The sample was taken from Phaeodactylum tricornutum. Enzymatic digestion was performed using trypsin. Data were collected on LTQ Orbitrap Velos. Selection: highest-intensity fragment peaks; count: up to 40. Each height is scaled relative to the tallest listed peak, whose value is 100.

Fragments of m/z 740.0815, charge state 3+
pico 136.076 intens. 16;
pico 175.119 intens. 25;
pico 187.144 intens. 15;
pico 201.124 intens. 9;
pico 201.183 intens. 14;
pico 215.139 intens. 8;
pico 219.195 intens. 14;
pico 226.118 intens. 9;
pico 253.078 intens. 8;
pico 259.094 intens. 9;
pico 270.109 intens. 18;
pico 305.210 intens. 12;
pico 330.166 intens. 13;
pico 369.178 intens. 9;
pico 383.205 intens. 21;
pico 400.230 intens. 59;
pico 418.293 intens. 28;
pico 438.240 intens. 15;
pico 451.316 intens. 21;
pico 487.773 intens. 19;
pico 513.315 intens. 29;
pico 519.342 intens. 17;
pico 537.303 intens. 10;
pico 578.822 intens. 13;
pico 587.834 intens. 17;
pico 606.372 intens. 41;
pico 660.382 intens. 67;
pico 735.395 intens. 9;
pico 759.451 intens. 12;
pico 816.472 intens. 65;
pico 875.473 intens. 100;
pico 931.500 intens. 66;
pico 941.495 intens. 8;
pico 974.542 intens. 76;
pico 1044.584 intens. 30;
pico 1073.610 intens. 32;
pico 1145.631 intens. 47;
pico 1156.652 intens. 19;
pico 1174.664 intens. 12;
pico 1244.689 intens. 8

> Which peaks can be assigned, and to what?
{"175.119": "y1 +R", "400.230": "y3 +PQ", "513.315": "y4 +L", "660.382": "y5 +F", "759.451": "y6 +V", "816.472": "y7 +G", "931.500": "y8 +D", "1044.584": "y9 +L", "1145.631": "y10 +T", "1244.689": "y11 +V", "418.293": "b1 +[+304.2054]-L", "519.342": "b2 +T", "606.372": "b3 +S", "875.473": "b6 +PGD", "974.542": "b7 +V", "1073.610": "b8 +V", "1174.664": "b9 +T", "383.205": "y3-NH3", "1156.652": "b9-H2O", "187.144": "internal TL-CO", "201.124": "internal VT", "215.139": "internal TL", "226.118": "internal PQ", "270.109": "internal PGD", "330.166": "internal TLD", "369.178": "internal PGDV", "305.210": "tag ion"}

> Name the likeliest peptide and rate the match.
[+304.2054]-LTSPGDVVTLDGVFLPQR
Estimated confidence: secure, 99%
Other candidates: n/a